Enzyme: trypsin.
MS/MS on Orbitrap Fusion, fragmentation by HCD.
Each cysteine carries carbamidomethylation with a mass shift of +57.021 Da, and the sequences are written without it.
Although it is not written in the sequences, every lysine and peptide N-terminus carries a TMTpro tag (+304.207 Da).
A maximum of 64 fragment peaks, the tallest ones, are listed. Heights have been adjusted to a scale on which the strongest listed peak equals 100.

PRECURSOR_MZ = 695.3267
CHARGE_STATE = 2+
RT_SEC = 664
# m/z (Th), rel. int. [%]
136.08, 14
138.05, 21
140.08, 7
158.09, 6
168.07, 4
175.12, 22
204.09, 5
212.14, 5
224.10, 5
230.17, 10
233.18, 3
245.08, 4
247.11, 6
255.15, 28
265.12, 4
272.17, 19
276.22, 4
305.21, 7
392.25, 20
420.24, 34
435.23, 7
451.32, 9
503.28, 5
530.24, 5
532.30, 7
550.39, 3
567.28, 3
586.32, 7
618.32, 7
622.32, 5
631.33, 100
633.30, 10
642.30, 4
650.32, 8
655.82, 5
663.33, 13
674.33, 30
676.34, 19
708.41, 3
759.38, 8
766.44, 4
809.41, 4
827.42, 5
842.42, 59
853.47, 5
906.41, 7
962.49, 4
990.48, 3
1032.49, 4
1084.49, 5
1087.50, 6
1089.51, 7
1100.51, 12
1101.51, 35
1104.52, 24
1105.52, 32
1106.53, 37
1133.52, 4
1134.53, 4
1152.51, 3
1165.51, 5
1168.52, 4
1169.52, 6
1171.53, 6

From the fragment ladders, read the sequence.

Given a precursor m/z of 695.3267 and a charge of 2+, the neutral mass equals 1388.639 Da.

y ladder (C-terminus first), start = water + proton (19.018):
y1 175.12: +156.10 = R
y2 272.17: +97.05 = P
y3 435.23: +163.06 = Y
y 676.34: +241.11 = an unread stretch
Step from the final y ion to the whole peptide (MH+): 713.31 = an unread stretch

b-ion ladder, read starting at the N-terminus, from a single proton (1.007):
b1 420.24: +419.23 = D with the terminal +304.21
b2 567.28: +147.04 = M(+15.99)

Joining the ladders at b 567.28 and y 676.34: 147.03 = M(+15.99)

Putting the steps together: DM[Oxidation]M[Oxidation]<gap 241.11>YPR. This is not a full sequence.

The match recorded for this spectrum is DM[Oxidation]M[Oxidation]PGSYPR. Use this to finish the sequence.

- PGS: calculated 241.106, observed 241.11
Whole peptide: calculated 1388.639 Da, measured 1388.639.

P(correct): 0.99
What each peak is: 175.12 y(1) | 272.17 y(2) | 435.23 y(3) | 676.34 y(6) | 420.24 b(1) | 567.28 b(2) | 158.09 y(1)-NH3 | 255.15 y(2)-NH3 | 759.38 y(7)-CH4SO | 906.41 y(8)-CH4SO | 503.28 b(2)-CH4SO | 650.32 b(3)-CH4SO | 392.25 a(1) | 663.33 p-CH4SO++ | 136.08 imm Y | 305.21 intact tag